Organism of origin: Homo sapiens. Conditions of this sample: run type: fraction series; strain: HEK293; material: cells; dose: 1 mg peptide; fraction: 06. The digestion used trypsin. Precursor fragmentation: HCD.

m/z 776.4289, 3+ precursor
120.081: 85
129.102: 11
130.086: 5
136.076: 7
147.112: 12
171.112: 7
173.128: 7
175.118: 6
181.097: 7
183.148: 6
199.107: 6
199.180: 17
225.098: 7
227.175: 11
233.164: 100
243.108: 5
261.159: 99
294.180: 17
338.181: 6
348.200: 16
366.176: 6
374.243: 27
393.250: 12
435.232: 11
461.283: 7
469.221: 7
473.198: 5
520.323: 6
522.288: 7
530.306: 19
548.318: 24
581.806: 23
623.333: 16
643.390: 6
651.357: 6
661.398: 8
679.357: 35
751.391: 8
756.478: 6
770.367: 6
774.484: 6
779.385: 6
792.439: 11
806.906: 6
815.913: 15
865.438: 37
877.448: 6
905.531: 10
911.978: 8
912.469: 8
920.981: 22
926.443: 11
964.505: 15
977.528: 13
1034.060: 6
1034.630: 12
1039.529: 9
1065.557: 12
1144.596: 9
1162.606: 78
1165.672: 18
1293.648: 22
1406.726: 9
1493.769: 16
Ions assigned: 147.112 = y1+ +K; 294.180 = y2+ +F; 393.250 = y3+ +V; 522.288 = y4+ +Q[Deamidated]; 623.333 = y5+ +T; 751.391 = y6+ +Q; 865.438 = y7+ +N; 964.505 = y8+ +V; 1065.557 = y9+ +T; 1162.606 = y10+ +P; 581.806 = y10++; 1293.648 = y11+ +M; 1406.726 = y12+ +L; 1493.769 = y13+ +S; 815.913 = y14++ +H; 920.981 = y16++ +PL; 977.528 = y17++ +I; 1034.060 = y18++ +I; 261.159 = b2+ +FL; 374.243 = b3+ +I; 461.283 = b8++; 1034.630 = b9+ +L; 1165.672 = b10+ +M; 129.102 = y1-H2O+; 130.086 = y1-NH3+; 1144.596 = y10-H2O+; 806.906 = y14-H2O++; 911.978 = y16-H2O++; 912.469 = y16-NH3++; 233.164 = a2+; 171.112 = int. PT-CO; 181.097 = int. PT-H2O; 199.107 = int. PT; 199.180 = int. LI-CO; 225.098 = int. HS; 227.175 = int. LI; 243.108 = int. NQ; 338.181 = int. LHS; 348.200 = int. PLH; 435.232 = int. PLHS; 469.221 = int. HSLM; 473.198 = int. NQTQ[Deamidated]; 548.318 = int. PLHSL; 679.357 = int. PLHSLM; 120.081 = imm. F
Suggested sequence: FLIIPLHSLMPTVNQTQ[Deamidated]VFK (99%)
Mods: deamidation on Q17
Monoisotopic mass: 2326.2759 Da
Precursor error: -4.7 ppm
Bond coverage: 17 of 19
Protein's organism: Homo sapiens
Order not shown by the fragments: F1-L2, P5-L6